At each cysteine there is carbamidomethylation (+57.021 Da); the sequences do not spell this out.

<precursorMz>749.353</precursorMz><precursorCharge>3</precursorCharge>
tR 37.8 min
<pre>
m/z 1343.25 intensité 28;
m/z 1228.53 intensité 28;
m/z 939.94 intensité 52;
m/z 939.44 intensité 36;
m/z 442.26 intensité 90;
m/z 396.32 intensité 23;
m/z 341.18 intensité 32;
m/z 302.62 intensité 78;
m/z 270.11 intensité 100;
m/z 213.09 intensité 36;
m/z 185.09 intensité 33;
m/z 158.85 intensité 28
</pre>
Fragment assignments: y4+ at 442.26, y17++ at 939.44, b2+ +DP at 213.09, b3+ +G at 270.11, y6-H2O++ at 341.18, a2+ at 185.09, y17++ isotope at 939.94
Assignment: DPGVDTGEGSFEVEKEQPPTK (confidence 0.60)
Measured neutral mass: 2245.037 Da

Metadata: The sample under study is from Aspergillus brasiliensis CBS 101740. Experimental condition: strain: CBS 101740; material: conidia; treatment: pulsed light; dose: 1.24 J/cm2. Peptides were generated by digestion with trypsin. The mass spectrometer was Q Exactive HF.